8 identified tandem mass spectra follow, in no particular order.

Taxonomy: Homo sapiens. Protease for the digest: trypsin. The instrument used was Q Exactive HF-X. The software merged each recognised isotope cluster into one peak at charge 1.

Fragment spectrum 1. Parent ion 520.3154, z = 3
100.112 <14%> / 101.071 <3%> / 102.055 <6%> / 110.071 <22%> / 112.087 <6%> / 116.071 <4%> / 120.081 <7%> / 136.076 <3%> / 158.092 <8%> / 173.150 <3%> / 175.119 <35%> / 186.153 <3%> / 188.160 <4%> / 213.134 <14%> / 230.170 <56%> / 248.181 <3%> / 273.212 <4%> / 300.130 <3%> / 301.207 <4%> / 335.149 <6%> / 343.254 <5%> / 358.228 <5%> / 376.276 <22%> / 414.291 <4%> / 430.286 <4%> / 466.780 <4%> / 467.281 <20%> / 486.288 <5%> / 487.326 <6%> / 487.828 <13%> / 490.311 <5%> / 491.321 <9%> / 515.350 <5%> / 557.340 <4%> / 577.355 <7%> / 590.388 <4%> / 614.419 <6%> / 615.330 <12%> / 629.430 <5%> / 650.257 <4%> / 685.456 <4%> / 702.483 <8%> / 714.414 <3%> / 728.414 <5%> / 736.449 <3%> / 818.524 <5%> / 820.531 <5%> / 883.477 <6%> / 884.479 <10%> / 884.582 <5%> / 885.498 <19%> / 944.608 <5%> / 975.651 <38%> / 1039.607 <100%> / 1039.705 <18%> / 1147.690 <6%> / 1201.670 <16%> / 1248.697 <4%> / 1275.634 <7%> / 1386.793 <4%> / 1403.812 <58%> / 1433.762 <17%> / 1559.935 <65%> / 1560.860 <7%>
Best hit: [TMT6plex]-QQELEAVRK[TMT6plex] - 0.90
Formula: C62[13C]8H121N17[15N]2O20; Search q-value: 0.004; Order taken from the database: A6-R8
Peak labels: 376.276 (y1 +K[TMT6plex]), 702.483 (y4 +AVR), 944.608 (y6 +LE), 358.228 (b1 +[TMT6plex]-Q), 486.288 (b2 +Q), 615.330 (b3 +E), 728.414 (b4 +L), 515.350 (y2-NH3), 614.419 (y3-NH3), 685.456 (y4-NH3), 101.071 (Imm-Q), 102.055 (Imm-E), 112.087 (Imm-R-NH3), 230.170 (cleaved tag)

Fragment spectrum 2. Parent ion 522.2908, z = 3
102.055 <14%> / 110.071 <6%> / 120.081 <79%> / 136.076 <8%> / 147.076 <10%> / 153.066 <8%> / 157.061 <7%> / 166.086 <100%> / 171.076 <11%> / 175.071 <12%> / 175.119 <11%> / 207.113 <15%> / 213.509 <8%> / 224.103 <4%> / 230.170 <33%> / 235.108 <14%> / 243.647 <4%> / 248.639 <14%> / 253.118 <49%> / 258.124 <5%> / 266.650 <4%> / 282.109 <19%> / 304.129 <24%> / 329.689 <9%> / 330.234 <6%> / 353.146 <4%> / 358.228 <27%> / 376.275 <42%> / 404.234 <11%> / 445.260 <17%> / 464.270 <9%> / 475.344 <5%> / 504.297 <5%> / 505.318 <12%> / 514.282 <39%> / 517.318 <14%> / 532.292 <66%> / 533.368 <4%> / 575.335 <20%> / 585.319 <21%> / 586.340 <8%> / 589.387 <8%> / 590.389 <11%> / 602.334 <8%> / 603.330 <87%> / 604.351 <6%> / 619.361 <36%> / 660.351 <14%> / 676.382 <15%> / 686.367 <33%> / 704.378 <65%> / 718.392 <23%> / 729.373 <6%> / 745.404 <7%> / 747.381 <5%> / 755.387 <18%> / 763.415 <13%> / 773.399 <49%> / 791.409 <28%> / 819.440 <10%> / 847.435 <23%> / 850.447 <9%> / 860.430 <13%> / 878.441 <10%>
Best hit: [TMT6plex]-SSLSNEVNEK[TMT6plex] - 0.90
Formula: C60[13C]8H115N15[15N]2O24; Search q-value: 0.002; Order taken from the database: S1-S2
Peak labels: 376.275 (y1 +K[TMT6plex]), 505.318 (y2 +E), 619.361 (y3 +N), 404.234 (b2 +[TMT6plex]-SS), 517.318 (b3 +L), 604.351 (b4 +S), 718.392 (b5 +N), 847.435 (b6 +E), 602.334 (y3-NH3), 586.340 (b4-H2O), 819.440 (a6), 102.055 (Imm-E), 230.170 (cleaved tag)

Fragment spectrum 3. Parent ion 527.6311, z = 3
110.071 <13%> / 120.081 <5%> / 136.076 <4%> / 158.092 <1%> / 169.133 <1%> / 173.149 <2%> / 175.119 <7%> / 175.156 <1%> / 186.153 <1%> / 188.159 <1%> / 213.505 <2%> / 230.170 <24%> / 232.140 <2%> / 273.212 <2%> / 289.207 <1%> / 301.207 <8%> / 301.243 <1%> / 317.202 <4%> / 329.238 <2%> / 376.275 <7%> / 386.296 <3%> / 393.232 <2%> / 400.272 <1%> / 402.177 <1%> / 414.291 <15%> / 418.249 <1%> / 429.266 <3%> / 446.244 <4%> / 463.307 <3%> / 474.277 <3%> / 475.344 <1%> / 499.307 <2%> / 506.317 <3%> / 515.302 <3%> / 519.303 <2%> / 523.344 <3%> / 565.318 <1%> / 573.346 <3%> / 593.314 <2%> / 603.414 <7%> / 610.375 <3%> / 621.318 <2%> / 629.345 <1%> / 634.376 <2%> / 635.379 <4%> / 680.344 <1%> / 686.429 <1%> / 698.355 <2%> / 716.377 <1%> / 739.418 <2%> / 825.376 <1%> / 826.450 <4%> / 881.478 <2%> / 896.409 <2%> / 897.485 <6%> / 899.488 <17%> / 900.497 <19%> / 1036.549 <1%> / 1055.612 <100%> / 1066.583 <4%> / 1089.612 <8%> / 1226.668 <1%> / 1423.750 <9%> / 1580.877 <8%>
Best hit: [TMT6plex]-VADNSFDAK[TMT6plex]R - 0.90
Formula: C63[13C]8H115N17[15N]2O21; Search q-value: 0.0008; Order taken from the database: F6-D7, A8-K9
Peak labels: 175.119 (y1 +R), 603.414 (y3 +AK[TMT6plex]), 1066.583 (y7), 329.238 (b1 +[TMT6plex]-V), 400.272 (b2 +A), 515.302 (b3 +D), 629.345 (b4 +N), 716.377 (b5 +S), 158.092 (y1-NH3), 301.243 (a1), 1580.877 (prec), 120.081 (Imm-F), 230.170 (cleaved tag)

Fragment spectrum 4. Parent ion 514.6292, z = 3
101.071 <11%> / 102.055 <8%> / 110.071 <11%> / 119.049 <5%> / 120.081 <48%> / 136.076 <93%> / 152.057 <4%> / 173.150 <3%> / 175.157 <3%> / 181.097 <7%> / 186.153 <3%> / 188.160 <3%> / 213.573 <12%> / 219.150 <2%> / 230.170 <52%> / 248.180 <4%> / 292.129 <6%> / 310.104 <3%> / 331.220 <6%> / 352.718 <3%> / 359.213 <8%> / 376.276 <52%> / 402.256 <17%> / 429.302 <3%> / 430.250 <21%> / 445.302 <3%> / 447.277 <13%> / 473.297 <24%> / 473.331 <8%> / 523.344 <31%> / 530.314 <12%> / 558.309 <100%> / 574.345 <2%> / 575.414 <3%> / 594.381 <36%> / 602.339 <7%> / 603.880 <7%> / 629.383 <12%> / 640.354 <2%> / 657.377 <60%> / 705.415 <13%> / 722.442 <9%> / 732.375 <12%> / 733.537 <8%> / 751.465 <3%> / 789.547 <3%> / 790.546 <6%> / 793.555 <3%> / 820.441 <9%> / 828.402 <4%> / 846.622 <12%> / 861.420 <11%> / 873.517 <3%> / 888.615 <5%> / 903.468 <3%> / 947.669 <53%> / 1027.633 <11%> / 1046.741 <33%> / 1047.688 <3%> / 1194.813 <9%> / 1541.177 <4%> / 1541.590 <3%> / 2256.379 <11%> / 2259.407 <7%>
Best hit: [TMT6plex]-EAQVYQAFK[TMT6plex] - 0.99
Formula: C66[13C]8H114N14[15N]2O19; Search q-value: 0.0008; Order taken from the database: none
Peak labels: 376.276 (y1 +K[TMT6plex]), 523.344 (y2 +F), 594.381 (y3 +A), 722.442 (y4 +Q), 359.213 (b1 +[TMT6plex]-E), 430.250 (b2 +A), 558.309 (b3 +Q), 657.377 (b4 +V), 820.441 (b5 +Y), 705.415 (y4-NH3), 640.354 (b4-NH3), 331.220 (a1), 402.256 (a2), 530.314 (a3), 629.383 (a4), 292.129 (int(YQ)), 101.071 (Imm-Q), 102.055 (Imm-E), 120.081 (Imm-F), 136.076 (Imm-Y), 230.170 (cleaved tag)

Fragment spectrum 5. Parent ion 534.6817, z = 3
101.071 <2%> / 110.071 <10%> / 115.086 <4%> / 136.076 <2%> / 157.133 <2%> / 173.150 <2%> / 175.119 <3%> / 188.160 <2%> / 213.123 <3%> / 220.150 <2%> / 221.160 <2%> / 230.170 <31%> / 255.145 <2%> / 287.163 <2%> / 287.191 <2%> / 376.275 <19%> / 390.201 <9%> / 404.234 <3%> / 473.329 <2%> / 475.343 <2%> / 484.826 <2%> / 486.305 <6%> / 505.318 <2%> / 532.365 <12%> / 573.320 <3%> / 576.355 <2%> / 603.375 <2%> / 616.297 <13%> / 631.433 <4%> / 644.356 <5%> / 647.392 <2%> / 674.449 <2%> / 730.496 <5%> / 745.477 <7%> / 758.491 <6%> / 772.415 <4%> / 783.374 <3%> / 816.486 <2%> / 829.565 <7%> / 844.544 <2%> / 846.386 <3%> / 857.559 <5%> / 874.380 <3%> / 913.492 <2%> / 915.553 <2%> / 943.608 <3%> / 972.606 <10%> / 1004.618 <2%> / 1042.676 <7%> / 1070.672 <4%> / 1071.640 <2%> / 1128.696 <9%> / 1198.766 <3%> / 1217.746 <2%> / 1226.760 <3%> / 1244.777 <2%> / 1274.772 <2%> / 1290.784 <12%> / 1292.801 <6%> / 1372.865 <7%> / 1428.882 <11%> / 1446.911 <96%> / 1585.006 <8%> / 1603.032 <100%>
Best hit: [TMT6plex]-GNK[TMT6plex]VNVGVK[TMT6plex] - 0.99
Formula: C63[13C]12H131N16[15N]3O18; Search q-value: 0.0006; Order taken from the database: N2-K3
Peak labels: 376.275 (y1 +K[TMT6plex]), 475.343 (y2 +V), 532.365 (y3 +G), 631.433 (y4 +V), 745.477 (y5 +N), 844.544 (y6 +V), 287.191 (b1 +[TMT6plex]-G), 758.491 (b3 +NK[TMT6plex]), 857.559 (b4 +V), 486.305 (b5(2+) +N), 1070.672 (b6 +V), 1226.760 (b8 +GV), 730.496 (a3), 829.565 (a4), 1042.676 (a6), 1198.766 (a8), 230.170 (cleaved tag)

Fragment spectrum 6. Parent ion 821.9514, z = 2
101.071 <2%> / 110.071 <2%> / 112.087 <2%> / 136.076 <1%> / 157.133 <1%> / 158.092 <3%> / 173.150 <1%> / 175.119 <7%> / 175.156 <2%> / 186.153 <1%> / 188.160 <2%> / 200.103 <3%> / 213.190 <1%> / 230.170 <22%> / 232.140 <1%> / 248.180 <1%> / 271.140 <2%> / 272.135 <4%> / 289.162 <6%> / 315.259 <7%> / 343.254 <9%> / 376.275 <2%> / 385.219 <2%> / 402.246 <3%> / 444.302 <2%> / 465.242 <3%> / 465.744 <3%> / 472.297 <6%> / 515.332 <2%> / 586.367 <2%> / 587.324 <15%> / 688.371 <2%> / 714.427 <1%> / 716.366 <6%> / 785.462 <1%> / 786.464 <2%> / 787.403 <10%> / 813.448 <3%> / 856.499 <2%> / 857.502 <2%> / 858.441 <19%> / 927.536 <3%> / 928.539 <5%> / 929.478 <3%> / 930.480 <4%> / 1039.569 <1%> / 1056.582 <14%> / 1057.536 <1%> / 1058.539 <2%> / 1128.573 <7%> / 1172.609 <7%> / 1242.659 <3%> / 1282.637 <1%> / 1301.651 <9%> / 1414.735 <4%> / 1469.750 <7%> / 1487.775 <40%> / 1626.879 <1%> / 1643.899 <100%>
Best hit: [TMT6plex]-LEDEAAAQALIGGR - 0.99
Formula: C67[13C]4H120N19[15N]O24; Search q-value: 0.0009; Order taken from the database: none
Peak labels: 175.119 (y1 +R), 232.140 (y2 +G), 289.162 (y3 +G), 402.246 (y4 +I), 515.332 (y5 +L), 586.367 (y6 +A), 714.427 (y7 +Q), 785.462 (y8 +A), 856.499 (y9 +A), 927.536 (y10 +A), 1056.582 (y11 +E), 343.254 (b1 +[TMT6plex]-L), 472.297 (b2 +E), 587.324 (b3 +D), 716.366 (b4 +E), 787.403 (b5 +A), 858.441 (b6 +A), 929.478 (b7 +A), 1057.536 (b8 +Q), 1128.573 (b9 +A), 158.092 (y1-NH3), 272.135 (y3-NH3), 385.219 (y4-NH3), 1282.637 (y13-H2O), 315.259 (a1), 444.302 (a2), 688.371 (a4), 271.140 (int(AAQ)), 101.071 (Imm-Q), 112.087 (Imm-R-NH3), 230.170 (cleaved tag)

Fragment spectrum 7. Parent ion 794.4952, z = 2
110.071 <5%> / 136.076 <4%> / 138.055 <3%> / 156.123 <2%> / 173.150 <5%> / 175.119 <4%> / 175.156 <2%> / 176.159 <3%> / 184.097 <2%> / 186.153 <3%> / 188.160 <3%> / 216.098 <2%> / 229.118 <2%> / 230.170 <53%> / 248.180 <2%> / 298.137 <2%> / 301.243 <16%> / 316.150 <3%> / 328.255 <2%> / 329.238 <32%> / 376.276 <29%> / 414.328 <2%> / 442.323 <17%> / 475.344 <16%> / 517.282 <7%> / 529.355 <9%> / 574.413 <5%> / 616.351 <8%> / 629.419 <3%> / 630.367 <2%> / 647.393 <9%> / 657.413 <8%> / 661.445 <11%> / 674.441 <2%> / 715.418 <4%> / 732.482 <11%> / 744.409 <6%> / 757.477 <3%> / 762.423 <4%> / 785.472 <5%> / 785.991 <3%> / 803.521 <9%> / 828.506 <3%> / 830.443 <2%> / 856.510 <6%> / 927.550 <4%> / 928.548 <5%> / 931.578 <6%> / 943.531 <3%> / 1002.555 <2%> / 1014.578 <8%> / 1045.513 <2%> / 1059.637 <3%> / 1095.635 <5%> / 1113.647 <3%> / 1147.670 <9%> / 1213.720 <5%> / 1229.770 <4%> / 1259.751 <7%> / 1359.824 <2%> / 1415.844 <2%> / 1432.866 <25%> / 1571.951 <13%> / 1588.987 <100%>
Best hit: [TMT6plex]-VLSQQAASVVK[TMT6plex] - 0.99
Formula: C65[13C]8H128N16[15N]2O20; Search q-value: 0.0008; Order taken from the database: none
Peak labels: 376.276 (y1 +K[TMT6plex]), 475.344 (y2 +V), 574.413 (y3 +V), 661.445 (y4 +S), 732.482 (y5 +A), 803.521 (y6 +A), 931.578 (y7 +Q), 1059.637 (y8 +Q), 1259.751 (y10 +LS), 329.238 (b1 +[TMT6plex]-V), 442.323 (b2 +L), 529.355 (b3 +S), 657.413 (b4 +Q), 785.472 (b5 +Q), 856.510 (b6 +A), 927.550 (b7 +A), 1014.578 (b8 +S), 1113.647 (b9 +V), 1095.635 (b9-H2O), 301.243 (a1), 414.328 (a2), 629.419 (a4), 757.477 (a5), 230.170 (cleaved tag)

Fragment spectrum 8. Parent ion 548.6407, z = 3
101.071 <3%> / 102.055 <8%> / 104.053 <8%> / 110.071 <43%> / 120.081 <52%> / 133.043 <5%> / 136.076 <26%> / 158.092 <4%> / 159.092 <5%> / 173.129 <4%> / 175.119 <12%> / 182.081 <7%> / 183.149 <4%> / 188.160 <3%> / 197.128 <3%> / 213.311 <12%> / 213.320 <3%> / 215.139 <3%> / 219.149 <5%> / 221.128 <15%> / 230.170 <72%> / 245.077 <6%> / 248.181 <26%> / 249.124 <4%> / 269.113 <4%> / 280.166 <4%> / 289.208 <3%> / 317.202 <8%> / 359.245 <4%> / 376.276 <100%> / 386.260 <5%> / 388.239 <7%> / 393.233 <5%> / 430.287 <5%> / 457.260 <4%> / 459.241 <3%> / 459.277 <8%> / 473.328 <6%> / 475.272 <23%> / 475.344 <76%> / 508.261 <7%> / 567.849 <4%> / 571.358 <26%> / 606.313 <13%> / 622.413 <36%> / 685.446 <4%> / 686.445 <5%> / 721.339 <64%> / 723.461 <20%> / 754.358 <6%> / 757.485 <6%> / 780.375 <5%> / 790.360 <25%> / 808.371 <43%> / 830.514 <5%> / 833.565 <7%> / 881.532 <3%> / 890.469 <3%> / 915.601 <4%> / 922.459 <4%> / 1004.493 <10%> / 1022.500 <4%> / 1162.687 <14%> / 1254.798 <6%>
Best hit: [TMT6plex]-SASMDSLTFVK[TMT6plex] - 0.99
Formula: C67[13C]8H124N14[15N]2O22S; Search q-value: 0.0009; Order taken from the database: none
Peak labels: 376.276 (y1 +K[TMT6plex]), 475.344 (y2 +V), 622.413 (y3 +F), 723.461 (y4 +T), 317.202 (b1 +[TMT6plex]-S), 388.239 (b2 +A), 475.272 (b3 +S), 606.313 (b4 +M), 721.339 (b5 +D), 808.371 (b6 +S), 1022.500 (b8 +LT), 359.245 (y1-NH3), 457.260 (b3-H2O), 790.360 (b6-H2O), 1004.493 (b8-H2O), 289.208 (a1), 780.375 (a6), 197.128 (int(LT-H2O)), 215.139 (int(LT)), 221.128 (int(TF-CO)), 249.124 (int(TF)), 104.053 (Imm-M), 120.081 (Imm-F), 230.170 (cleaved tag)